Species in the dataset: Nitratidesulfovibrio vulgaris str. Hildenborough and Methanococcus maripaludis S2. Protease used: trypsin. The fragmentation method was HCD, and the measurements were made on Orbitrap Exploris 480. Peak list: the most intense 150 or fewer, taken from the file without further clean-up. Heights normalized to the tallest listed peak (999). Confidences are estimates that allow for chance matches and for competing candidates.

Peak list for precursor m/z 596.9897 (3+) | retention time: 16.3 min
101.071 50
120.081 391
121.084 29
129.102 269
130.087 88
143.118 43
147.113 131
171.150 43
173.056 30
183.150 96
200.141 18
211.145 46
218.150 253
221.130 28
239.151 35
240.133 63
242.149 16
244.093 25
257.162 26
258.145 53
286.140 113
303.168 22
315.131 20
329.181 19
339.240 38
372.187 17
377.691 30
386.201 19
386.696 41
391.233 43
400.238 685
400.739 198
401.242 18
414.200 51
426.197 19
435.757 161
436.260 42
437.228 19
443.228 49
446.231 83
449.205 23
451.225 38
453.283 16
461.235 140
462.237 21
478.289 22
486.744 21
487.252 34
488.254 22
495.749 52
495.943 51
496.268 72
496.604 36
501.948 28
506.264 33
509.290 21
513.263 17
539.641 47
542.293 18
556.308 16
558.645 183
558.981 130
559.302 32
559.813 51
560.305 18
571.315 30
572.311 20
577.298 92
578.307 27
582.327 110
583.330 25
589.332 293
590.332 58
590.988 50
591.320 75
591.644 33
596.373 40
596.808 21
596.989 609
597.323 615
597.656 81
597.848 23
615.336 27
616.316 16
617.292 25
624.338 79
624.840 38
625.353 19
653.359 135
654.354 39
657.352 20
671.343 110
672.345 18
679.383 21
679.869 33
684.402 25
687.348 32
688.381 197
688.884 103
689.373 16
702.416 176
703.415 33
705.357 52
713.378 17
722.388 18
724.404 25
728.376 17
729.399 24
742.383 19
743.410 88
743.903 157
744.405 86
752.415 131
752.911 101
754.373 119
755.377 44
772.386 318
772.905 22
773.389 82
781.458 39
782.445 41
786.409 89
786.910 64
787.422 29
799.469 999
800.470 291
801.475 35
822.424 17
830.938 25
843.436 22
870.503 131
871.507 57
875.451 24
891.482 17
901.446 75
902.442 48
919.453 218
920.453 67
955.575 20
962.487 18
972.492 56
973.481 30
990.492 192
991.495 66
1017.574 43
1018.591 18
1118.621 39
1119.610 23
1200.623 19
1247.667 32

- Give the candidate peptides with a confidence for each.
  DGIQKETFAPIKNEAK 99%

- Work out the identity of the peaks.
  y7 799.469
y7++ 400.238
precursor+++ isotope 597.323
precursor+++ 596.989
imm. F 120.081
b7 772.386
y5 589.332
y7 isotope 800.470
y1-H2O 129.102
y2 218.150
b8 919.453
y7++ isotope 400.739
y12++ 688.381
b9 990.492
y15+++ 558.645
y6 702.416
y8++ 435.757
y13-NH3++ 743.903
y4 461.235
int. PIKNEA 653.359
y8 870.503
y1 147.113
y13++ 752.415
y15+++ isotope 558.981
b7-H2O 754.373
b3 286.140
b6 671.343
int. PIKNE 582.327
y12++ isotope 688.884
y13++ isotope 752.911
int. PI-CO 183.150
b14++ 786.409
y1-NH3 130.087
y13-H2O++ 743.410
y13-NH3++ isotope 744.405
b7 isotope 773.389
precursor+++ 2nd isotope 597.656
y11++ 624.338
precursor-H2O+++ isotope 591.320
b8-H2O 901.446
b8 isotope 920.453
b9 isotope 991.495
b14++ isotope 786.910
y5 isotope 590.332
y8 isotope 871.507
a3 258.145
b9++ 495.749
y10++ 559.813
b4 414.200
imm. Q 101.071
precursor-H2O+++ 590.988
y4-H2O 443.228
b8-H2O isotope 902.442
y14+++ 539.641
int. PI 211.145
b7-H2O isotope 755.377
y9 1017.574
y7-H2O++ 391.233
y8++ isotope 436.260
b7++ 386.696
y7-NH3 782.445
y7-H2O 781.458
y10 1118.621
int. PIK 339.240
b8-H2O++ 451.225
y11++ isotope 624.840
y7 2nd isotope 801.475
int. QKET 487.252
y6 isotope 703.415
int. KETF 506.264
y12-NH3++ 679.869
y11 1247.667
b7-H2O++ 377.691
b2 173.056
y5-H2O 571.315
imm. F isotope 121.084
y13+++ 501.948
y11-H2O++ 615.336
int. QK 257.162
y6-H2O 684.402
int. NE 244.093
int. PIKNE isotope 583.330
int. ETFA 449.205
int. QKET isotope 488.254
y4 isotope 462.237
y9++ 509.290
y12-H2O++ 679.383
b9-H2O++ 486.744
int. NEA 315.131
y5-NH3 572.311
y3-H2O 329.181
b11 1200.623
y7++ 2nd isotope 401.242
y2-H2O 200.141
b6 isotope 672.345
b5 542.293
b13-NH3++ 713.378
int. KNE 372.187
int. IQ 242.149
int. PIKN 453.283